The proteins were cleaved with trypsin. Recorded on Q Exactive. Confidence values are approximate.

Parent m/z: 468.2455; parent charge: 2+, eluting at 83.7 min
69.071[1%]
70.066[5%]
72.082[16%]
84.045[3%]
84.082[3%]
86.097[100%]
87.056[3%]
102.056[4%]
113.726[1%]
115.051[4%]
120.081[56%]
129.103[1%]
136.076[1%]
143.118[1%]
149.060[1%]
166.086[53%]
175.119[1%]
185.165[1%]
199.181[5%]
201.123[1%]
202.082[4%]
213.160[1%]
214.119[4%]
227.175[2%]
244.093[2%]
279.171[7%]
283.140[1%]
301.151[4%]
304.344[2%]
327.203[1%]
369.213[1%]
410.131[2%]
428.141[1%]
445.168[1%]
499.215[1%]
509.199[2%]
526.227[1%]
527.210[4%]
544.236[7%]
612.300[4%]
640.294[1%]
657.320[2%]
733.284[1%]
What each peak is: {"166.09": "y1 +F", "279.17": "y2 +I", "115.05": "b2 +GG", "244.09": "b3 +E", "445.17": "b5 +SN", "544.24": "b6 +V", "657.32": "b7 +L", "428.14": "b5-NH3", "526.23": "b6-H2O", "527.21": "b6-NH3", "640.29": "b7-NH3", "87.06": "a2", "185.17": "int(VL-CO)", "199.18": "int(LI-CO)", "202.08": "int(SN)", "213.16": "int(VL)", "214.12": "int(NV)", "227.18": "int(LI)", "283.14": "int(SNV-H2O)", "301.15": "int(SNV)", "327.20": "int(NVL)", "72.08": "immonium V", "84.05": "immonium E-H2O", "86.10": "immonium L/I", "102.06": "immonium E", "120.08": "immonium F"}
Peptide call: GGESNVLIF (secure)
Elemental formula: C42H66N10O14
Theoretical neutral mass: 934.4760 Da
Observed mass: 934.476 Da
Termini: one end was not made by the enzyme